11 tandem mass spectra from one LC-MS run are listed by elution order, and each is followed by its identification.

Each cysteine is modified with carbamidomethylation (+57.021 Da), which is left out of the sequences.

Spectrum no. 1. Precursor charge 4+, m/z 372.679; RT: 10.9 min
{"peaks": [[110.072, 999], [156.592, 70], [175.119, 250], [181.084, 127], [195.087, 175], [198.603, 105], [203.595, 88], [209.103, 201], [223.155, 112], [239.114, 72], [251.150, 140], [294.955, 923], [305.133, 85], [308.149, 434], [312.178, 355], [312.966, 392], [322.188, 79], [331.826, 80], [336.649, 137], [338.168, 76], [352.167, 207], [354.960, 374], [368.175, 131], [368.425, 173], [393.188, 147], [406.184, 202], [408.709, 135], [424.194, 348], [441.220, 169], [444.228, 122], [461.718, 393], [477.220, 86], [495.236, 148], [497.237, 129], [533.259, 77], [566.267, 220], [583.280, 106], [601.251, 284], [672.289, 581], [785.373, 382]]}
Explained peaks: imm H 110.072, y(2)^2 156.592, y(1) 175.119, b(2) 195.087, b(4)-18^2 203.595, int. AH 209.103, int. HL-28 223.155, b(5)-18^2 239.114, int. HL 251.150, b(3)-18 305.133, y(7)^3 308.149, y(2) 312.178, int. AHL 322.188, y(8)^3 331.826, y(5)^2 336.649, b(7)^2 352.167, prec-18^4 368.175, prec-17^4 368.425, y(6)^2 393.188, b(4)-18 406.184, b(8)^2 408.709, b(4) 424.194, y(3) 441.220, b(9)^2 444.228, y(7)^2 461.718, b(5)-18 477.220, b(5) 495.236, y(8)^2 497.237, b(6) 566.267, y(10)^2 583.280, y(4) 601.251, y(5) 672.289, y(6) 785.373
Candidate: HGQTAAHLACEHR
Est. probability: 99%
Elemental formula: C60H94N24O19S
Monoisotopic mass: 1486.6848 Da
Bond coverage: 11 of 12
Order not shown by the fragments: H1-G2

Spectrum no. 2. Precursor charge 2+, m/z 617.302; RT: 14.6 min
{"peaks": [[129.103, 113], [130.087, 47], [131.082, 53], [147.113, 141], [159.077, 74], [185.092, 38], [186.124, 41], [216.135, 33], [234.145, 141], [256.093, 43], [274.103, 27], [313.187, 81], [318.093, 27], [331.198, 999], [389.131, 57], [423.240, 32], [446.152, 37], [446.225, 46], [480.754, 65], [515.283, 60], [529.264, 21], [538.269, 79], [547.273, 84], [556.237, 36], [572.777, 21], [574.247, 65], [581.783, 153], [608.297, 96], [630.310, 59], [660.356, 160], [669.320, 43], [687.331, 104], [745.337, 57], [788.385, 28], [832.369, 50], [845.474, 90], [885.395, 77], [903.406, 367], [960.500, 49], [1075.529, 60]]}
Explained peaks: y(1)-18 129.103, y(1)-17 130.087, a(2) 131.082, y(1) 147.113, b(2) 159.077, int. PS 185.092, int. GK 186.124, y(2)-18 216.135, y(2) 234.145, b(3)-18 256.093, b(3) 274.103, y(3)-18 313.187, int. SDD 318.093, y(3) 331.198, b(4) 389.131, y(8)^2 423.240, b(5) 446.152, y(4) 446.225, y(9)^2 480.754, y(5)-18 529.264, y(10)^2 538.269, y(5) 547.273, b(6)-18 556.237, y(11)-18^2 572.777, b(6) 574.247, y(11)^2 581.783, prec-18^2 608.297, y(6) 660.356, b(7)-18 669.320, b(7) 687.331, b(8) 788.385, y(8) 845.474, b(9)-18 885.395, b(9) 903.406, y(9) 960.500, y(10) 1075.529
Candidate: ASDDGKLTDPSK
Est. probability: 99%
Elemental formula: C50H84N14O22
Monoisotopic mass: 1232.5885 Da
Bond coverage: 11 of 11
Order not shown by the fragments: none

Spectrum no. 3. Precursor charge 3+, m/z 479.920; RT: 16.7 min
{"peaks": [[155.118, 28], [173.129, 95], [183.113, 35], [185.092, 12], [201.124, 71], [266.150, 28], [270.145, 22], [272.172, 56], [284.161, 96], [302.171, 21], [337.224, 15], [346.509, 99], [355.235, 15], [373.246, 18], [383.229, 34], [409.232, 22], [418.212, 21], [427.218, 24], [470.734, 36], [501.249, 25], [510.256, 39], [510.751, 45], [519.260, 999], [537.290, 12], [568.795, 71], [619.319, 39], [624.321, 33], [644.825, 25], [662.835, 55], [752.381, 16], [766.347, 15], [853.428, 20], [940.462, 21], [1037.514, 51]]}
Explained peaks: a(2) 173.129, b(2)-18 183.113, int. PS 185.092, b(2) 201.124, y(2) 272.172, b(3)-18 284.161, b(3) 302.171, b(4)-18 383.229, y(3) 409.232, y(7)-18^2 418.212, y(7)^2 427.218, y(8)^2 470.734, y(9)-18^2 510.256, y(9)-17^2 510.751, y(9)^2 519.260, y(4) 537.290, y(10)^2 568.795, y(11)^2 619.319, y(5) 624.321, y(12)^2 662.835, y(6) 752.381, y(7) 853.428, y(8) 940.462, y(9) 1037.514
Candidate: LSTVPSTQSQHPR
Est. probability: 99%
Elemental formula: C60H100N20O21
Monoisotopic mass: 1436.7372 Da
Bond coverage: 11 of 12
Order not shown by the fragments: P12-R13

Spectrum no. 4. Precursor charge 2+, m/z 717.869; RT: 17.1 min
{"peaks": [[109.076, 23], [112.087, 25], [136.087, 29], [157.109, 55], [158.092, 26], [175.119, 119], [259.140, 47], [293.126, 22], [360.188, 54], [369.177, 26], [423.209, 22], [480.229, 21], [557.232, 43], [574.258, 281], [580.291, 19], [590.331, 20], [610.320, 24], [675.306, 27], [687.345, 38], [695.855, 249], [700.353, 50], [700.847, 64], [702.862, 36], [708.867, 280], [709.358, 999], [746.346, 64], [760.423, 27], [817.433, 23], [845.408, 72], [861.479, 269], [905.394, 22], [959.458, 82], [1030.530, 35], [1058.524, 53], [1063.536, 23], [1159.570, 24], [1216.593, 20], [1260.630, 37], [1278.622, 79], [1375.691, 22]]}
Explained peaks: imm R-17 112.087, y(1)-18 157.109, y(1)-17 158.092, y(1) 175.119, y(2)-17 259.140, y(3)-17 360.188, b(8)^2 423.209, b(9)^2 480.229, b(5)-17 557.232, b(5) 574.258, b(11)^2 580.291, y(5) 590.331, b(6) 675.306, prec-18^2 708.867, prec-17^2 709.358, b(7) 746.346, y(7) 760.423, b(8) 845.408, y(8) 861.479, b(9) 959.458, a(10) 1030.530, b(10) 1058.524, y(10) 1063.536, b(11) 1159.570, b(12) 1260.630, y(12) 1278.622
Candidate: RSQSDTAVNVTTR
Est. probability: 99%
Elemental formula: C56H99N21O23
Monoisotopic mass: 1433.7223 Da
Bond coverage: 10 of 12
Order not shown by the fragments: S2-Q3, S4-D5

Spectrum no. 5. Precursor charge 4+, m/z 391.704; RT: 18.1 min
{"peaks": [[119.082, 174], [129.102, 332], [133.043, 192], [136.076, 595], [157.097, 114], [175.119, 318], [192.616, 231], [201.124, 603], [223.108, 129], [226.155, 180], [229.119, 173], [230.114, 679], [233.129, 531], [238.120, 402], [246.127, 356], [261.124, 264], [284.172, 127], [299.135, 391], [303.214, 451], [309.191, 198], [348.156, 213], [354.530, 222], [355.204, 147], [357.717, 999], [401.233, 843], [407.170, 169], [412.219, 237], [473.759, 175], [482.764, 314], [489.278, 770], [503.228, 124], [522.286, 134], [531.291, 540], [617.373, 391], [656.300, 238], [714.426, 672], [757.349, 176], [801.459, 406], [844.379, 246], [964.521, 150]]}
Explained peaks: imm C(cam) 133.043, imm Y 136.076, y(1) 175.119, int. PK 226.155, b(2) 230.114, int. PY-28 233.129, int. PY 261.124, y(2) 303.214, y(5)^2 309.191, int. PYS 348.156, y(9)^3 354.530, y(6)^2 357.717, y(7)^2 401.233, int. PKGE 412.219, y(8)-18^2 473.759, y(8)^2 482.764, y(4) 489.278, b(4) 503.228, y(9)-18^2 522.286, y(9)^2 531.291, y(5) 617.373, y(6) 714.426, y(7) 801.459, y(8) 964.521
Candidate: TQCIPYSPKGEKR
Est. probability: 99%
Elemental formula: C67H110N20O21S
Monoisotopic mass: 1562.7875 Da
Bond coverage: 9 of 12
Order not shown by the fragments: T1-Q2, C3-I4, G10-E11

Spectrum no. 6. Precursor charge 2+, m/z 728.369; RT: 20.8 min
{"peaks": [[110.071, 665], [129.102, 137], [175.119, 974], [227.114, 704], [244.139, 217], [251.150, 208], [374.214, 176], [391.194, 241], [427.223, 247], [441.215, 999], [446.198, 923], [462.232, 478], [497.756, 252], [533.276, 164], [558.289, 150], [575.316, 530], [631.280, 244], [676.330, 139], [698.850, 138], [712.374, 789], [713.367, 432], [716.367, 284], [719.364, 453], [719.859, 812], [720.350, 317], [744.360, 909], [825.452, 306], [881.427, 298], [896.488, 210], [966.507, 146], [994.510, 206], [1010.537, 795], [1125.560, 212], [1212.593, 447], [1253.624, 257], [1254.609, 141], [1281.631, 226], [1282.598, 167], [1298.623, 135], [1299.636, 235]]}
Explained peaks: imm H 110.071, y(1) 175.119, b(2)-17 227.114, b(2) 244.139, int. LH 251.150, y(3) 391.194, b(8)^2 441.215, b(4) 446.198, y(4) 462.232, b(9)^2 497.756, b(10)^2 533.276, y(5)-17 558.289, y(5) 575.316, b(6) 631.280, y(12)-17^2 676.330, y(6) 712.374, a(7) 716.367, prec-18^2 719.364, prec-17^2 719.859, b(7) 744.360, y(7) 825.452, b(8) 881.427, y(8) 896.488, a(9) 966.507, b(9) 994.510, y(9) 1010.537, y(10) 1125.560, y(11) 1212.593, a(12) 1253.624, b(12) 1281.631
Candidate: SRSDNALHLASER
Est. probability: 99%
Elemental formula: C58H98N22O22
Monoisotopic mass: 1454.7226 Da
Bond coverage: 10 of 12
Order not shown by the fragments: S1-R2, S11-E12

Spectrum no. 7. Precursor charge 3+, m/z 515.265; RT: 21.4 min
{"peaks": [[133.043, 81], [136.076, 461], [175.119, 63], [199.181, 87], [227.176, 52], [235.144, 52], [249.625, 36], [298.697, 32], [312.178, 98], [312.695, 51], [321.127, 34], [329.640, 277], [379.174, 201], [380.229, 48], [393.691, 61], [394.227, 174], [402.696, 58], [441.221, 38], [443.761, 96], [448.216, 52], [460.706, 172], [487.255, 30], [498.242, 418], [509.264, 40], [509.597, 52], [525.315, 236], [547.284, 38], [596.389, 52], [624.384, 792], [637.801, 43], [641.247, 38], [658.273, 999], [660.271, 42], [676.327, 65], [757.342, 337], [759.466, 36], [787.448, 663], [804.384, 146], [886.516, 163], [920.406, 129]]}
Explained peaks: imm C(cam) 133.043, imm Y 136.076, y(1) 175.119, y(4)^2 249.625, y(2) 312.178, b(6)^2 312.695, y(5)-17^2 321.127, y(5)^2 329.640, y(6)^2 379.174, b(7)^2 394.227, y(3) 441.221, b(8)^2 443.761, y(7)^2 460.706, y(4) 498.242, prec-18^3 509.264, prec-18^3 M+1 509.597, b(5) 525.315, a(6) 596.389, b(6) 624.384, y(11)^2 637.801, y(5)-17 641.247, y(5) 658.273, b(12)-18^2 676.327, y(6) 757.342, b(7) 787.448, b(8) 886.516, y(7) 920.406
Candidate: IRPSAVYVCGEHR
Est. probability: 99%
Elemental formula: C66H106N22O19S
Monoisotopic mass: 1542.7725 Da
Bond coverage: 9 of 12
Order not shown by the fragments: I1-R2, P3-A5

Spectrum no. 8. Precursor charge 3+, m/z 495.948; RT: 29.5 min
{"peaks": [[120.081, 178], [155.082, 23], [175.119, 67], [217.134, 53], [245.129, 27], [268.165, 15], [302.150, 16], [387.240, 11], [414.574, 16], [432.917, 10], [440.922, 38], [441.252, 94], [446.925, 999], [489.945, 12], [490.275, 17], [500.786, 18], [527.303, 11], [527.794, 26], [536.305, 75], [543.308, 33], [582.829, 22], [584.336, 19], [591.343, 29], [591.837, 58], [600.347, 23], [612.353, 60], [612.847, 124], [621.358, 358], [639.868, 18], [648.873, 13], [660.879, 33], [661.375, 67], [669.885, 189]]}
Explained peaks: imm F 120.081, int. PG 155.082, y(1) 175.119, a(2) 217.134, b(2) 245.129, int. PGL 268.165, b(3) 302.150, y(11)^3 414.574, y(12)^3 446.925, prec-18^3 489.945, prec-17^3 490.275, y(8)^2 500.786, y(9)-18^2 527.303, y(9)-17^2 527.794, y(9)^2 536.305, y(10)-17^2 584.336, b(11)^2 591.837, y(11)-18^2 612.353, y(11)-17^2 612.847, y(11)^2 621.358, y(12)-18^2 660.879, y(12)-17^2 661.375, y(12)^2 669.885
Candidate: FPGLALRPSSRER
Est. probability: 99%
Elemental formula: C65H108N22O18
Monoisotopic mass: 1484.8212 Da
Bond coverage: 7 of 12
Order not shown by the fragments: L6-R11

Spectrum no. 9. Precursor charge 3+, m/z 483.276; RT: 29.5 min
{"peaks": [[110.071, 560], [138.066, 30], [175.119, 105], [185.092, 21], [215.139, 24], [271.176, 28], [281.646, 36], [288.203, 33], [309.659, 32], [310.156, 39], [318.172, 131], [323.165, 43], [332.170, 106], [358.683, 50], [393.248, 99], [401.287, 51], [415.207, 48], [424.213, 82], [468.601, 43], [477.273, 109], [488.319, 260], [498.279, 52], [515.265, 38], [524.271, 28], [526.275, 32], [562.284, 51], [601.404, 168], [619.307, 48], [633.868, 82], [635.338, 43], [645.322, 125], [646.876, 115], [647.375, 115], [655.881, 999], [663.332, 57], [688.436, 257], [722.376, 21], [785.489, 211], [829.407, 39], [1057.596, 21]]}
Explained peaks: imm H 110.071, y(1) 175.119, int. PS 185.092, y(2)-17 271.176, b(5)^2 281.646, y(2) 288.203, b(6)-18^2 323.165, b(6)^2 332.170, y(7)^2 393.248, y(3) 401.287, b(8)-18^2 415.207, b(8)^2 424.213, prec-18^3 477.273, y(4) 488.319, b(10)-18^2 515.265, b(10)^2 524.271, int. PRGNT 526.275, b(5) 562.284, y(5) 601.404, a(6) 635.338, b(6)-18 645.322, y(12)-18^2 646.876, y(12)-18^2 M+1 647.375, y(12)^2 655.881, b(6) 663.332, y(6) 688.436, y(7) 785.489, b(8)-18 829.407, y(10) 1057.596
Candidate: HPRGNTPSLSLLR
Est. probability: 99%
Elemental formula: C62H106N22O18
Monoisotopic mass: 1446.8055 Da
Bond coverage: 10 of 12
Order not shown by the fragments: P2-R3, G4-N5

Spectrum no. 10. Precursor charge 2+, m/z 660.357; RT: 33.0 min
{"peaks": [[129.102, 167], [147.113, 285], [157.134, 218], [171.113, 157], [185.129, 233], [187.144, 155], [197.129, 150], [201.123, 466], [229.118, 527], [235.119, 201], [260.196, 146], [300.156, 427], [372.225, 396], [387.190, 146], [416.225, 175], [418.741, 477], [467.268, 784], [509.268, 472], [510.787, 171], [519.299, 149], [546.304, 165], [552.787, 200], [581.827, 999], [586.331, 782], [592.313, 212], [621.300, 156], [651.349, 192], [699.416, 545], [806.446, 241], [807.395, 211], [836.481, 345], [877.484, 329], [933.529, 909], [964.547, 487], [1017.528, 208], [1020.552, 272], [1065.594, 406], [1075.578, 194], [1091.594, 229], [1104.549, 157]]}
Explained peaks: int. LA-28 157.134, int. LG 171.113, int. LA 185.129, a(2) 201.123, b(2) 229.118, int. PH 235.119, b(3) 300.156, b(4) 387.190, y(4) 416.225, y(8)^2 418.741, y(9)^2 467.268, y(10)^2 510.787, y(11)^2 546.304, y(6) 586.331, b(6) 621.300, prec-18^2 651.349, y(7) 699.416, y(8) 836.481, y(9) 933.529, y(10) 1020.552, y(11) 1091.594
Candidate: DLASPHLGLGSPR
Est. probability: 99%
Elemental formula: C57H94N18O18
Monoisotopic mass: 1318.6993 Da
Bond coverage: 7 of 12
Order not shown by the fragments: D1-L2, G8-L9, G10-R13

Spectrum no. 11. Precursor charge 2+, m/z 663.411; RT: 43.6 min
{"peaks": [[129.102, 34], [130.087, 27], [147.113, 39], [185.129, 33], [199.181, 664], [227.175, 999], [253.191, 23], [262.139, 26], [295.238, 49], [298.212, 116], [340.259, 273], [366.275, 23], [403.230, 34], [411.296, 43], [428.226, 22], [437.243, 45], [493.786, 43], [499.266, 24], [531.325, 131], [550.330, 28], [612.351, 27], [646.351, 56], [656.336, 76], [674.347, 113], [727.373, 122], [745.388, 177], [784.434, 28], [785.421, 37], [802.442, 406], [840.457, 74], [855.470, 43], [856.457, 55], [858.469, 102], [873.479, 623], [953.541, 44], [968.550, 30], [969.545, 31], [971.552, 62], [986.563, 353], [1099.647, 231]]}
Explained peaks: y(1)-18 129.102, y(1)-17 130.087, y(1) 147.113, int. LA 185.129, a(2) 199.181, b(2) 227.175, y(2) 262.139, int. LLA 298.212, b(3) 340.259, int. LLLA 411.296, int. GVDR 428.226, y(8)^2 437.243, y(9)^2 493.786, y(4) 531.325, y(10)^2 550.330, y(5) 646.351, y(7)-18 784.434, y(7)-17 785.421, y(7) 802.442, y(8)-18 855.470, y(8)-17 856.457, y(8) 873.479, y(9)-18 968.550, y(9)-17 969.545, y(9) 986.563, y(10) 1099.647
Candidate: LLLLAGVDRLDK
Est. probability: 99%
Elemental formula: C60H108N16O17
Monoisotopic mass: 1324.8078 Da
Bond coverage: 8 of 11
Order not shown by the fragments: G6-V7, R9-L10

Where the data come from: The method of fragmentation was HCD. Material: synthetic peptides.